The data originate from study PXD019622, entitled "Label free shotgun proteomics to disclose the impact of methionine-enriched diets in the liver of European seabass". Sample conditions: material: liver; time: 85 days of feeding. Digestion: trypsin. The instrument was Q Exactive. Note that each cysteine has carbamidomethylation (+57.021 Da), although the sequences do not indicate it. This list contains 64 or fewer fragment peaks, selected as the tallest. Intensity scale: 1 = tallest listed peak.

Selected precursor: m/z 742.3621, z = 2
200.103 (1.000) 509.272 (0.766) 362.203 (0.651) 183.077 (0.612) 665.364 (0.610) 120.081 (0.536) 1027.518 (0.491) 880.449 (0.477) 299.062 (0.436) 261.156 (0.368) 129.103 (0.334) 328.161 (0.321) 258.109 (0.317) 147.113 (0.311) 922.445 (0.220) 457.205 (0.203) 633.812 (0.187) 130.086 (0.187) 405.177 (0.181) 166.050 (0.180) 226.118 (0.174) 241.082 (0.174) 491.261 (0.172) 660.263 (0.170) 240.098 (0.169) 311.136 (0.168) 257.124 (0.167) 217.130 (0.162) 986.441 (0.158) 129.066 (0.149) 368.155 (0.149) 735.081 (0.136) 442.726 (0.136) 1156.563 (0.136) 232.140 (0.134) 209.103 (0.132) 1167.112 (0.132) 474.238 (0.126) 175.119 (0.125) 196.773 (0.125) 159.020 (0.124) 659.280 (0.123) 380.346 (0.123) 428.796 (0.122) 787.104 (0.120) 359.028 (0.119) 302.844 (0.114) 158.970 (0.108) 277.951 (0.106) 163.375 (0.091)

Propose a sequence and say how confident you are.
AQQEFSQGVFTNK
P(correct): 0.99
Alternative assignments: none in contention

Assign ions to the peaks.
200.103 b2, 509.272 y4, 362.203 y3, 183.077 b2-NH3, 665.364 y6, 120.081 F immonium, 1027.518 y9, 880.449 y8, 261.156 y2, 129.103 y1-H2O, 328.161 b3, 258.109 internal-QE, 147.113 y1, 457.205 b4, 633.812 y11-H2O 2+, 130.086 y1-NH3, 405.177 internal-QEF, 491.261 y4-H2O, 240.098 internal-QE-H2O, 311.136 b3-NH3, 257.124 internal-QQ, 1156.563 y10